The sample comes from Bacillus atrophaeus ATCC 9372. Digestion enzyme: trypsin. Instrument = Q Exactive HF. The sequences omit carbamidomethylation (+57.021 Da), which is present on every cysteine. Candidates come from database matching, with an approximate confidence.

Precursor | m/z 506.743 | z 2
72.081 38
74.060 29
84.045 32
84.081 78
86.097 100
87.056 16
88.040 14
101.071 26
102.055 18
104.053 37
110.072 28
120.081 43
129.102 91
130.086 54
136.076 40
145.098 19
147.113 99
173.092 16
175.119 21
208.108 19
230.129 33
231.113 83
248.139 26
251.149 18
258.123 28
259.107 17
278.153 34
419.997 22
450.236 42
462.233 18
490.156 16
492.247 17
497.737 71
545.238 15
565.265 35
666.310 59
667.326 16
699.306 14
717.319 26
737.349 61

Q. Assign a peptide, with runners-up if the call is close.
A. QFATDTAMK
Estimated confidence: 99%
Lower-ranked matches: nothing close

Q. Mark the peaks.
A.
- y1+, 147.113
- y2+, 278.153
- y4+, 450.236
- y5+, 565.265
- y6+, 666.310
- y7+, 737.349
- y1-H2O+, 129.102
- y1-NH3+, 130.086
- b2-H2O+, 258.123
- b2-NH3+, 259.107
- b5-H2O+, 545.238
- b7-H2O+, 717.319
- a1+, 101.071
- a2+, 248.139
- precursor-H2O++, 497.737
- int(AT-CO), 145.098
- int(AT), 173.092
- imm(T), 74.060
- imm(Q-NH3), 84.045
- imm(K-NH3), 84.081
- imm(D), 88.040
- imm(M), 104.053
- imm(F), 120.081

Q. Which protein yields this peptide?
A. Short chain acyl-CoA dehydrogenase (BATR1942_10380, A0ABN3ZBW4), residues 319 to 327.

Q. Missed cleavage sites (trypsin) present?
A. Missed cleavages: none.

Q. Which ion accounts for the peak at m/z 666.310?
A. Peak m/z 666.310 -> y6+: the last 6 residues (TDTAMK), charge 1+.